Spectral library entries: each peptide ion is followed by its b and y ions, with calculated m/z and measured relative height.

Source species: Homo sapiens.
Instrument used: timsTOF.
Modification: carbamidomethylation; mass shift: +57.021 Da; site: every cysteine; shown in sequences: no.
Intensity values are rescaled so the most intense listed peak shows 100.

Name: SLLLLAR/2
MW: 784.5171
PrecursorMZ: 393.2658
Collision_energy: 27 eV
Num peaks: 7
201.123 6 b2
246.156 17 y2
314.207 9 b3
359.240 15 y3
472.324 43 y4
585.408 100 y5
698.492 14 y6

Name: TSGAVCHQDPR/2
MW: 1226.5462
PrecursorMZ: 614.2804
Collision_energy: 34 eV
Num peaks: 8
246.108 26 b3
272.172 100 y2
652.316 20 y5
713.304 14 b7
812.347 31 y6
911.415 16 y7
956.389 62 b9
1039.474 36 y9

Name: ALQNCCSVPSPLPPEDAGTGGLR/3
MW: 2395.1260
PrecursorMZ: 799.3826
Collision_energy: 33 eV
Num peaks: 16
535.267 98 y11^2
560.315 81 y6
631.352 92 y7
640.336 100 y13^2
732.378 50 y15^2
747.291 51 b6
875.422 67 y9
933.392 45 b8
972.474 53 y10
1042.480 68 y20^2
1069.527 75 y11
1106.510 63 y21^2
1117.476 23 b10
1214.529 27 b11
1279.664 63 y13
1327.613 23 b12